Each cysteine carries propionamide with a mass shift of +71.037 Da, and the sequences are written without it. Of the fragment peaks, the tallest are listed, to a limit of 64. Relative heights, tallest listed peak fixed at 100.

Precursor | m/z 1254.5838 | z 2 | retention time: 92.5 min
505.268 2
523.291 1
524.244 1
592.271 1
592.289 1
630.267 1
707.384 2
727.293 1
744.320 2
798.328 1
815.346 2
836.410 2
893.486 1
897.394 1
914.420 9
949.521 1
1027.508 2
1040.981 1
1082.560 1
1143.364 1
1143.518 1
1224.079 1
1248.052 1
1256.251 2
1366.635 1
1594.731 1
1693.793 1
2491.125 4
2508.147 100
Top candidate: AEGSDVANAVLDGADCIMLSGETAK
Assignment confidence: 0.90
Elemental formula: C102H170N28O41S2
Calculated monoisotopic mass: 2507.1520 Da
Precursor mass error: +0.4 ppm
Share of listed intensity explained: 87%
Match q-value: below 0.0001
Protein match: Pyruvate kinase PKM (PKM, P14618)
Residues: 343-367
Organism: Homo sapiens
Residues whose order the peaks leave open: A1-A7, G13-C16, M18-L19, G21-K25
Fragment matches: 2508.147 prec, 914.420 b10, 836.410 y8, 505.268 y5, 744.320 b8, 815.346 b9, 1027.508 b11, 1693.793 y16, 949.521 y9, 592.289 y6, 630.267 b7, 1594.731 y15, 798.328 b9-NH3, 1366.635 y13, 727.293 b8-NH3, 897.394 b10-NH3

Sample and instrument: Sample from Homo sapiens. Proteins were cut into peptides with trypsin. The spectra were recorded on timsTOF Pro.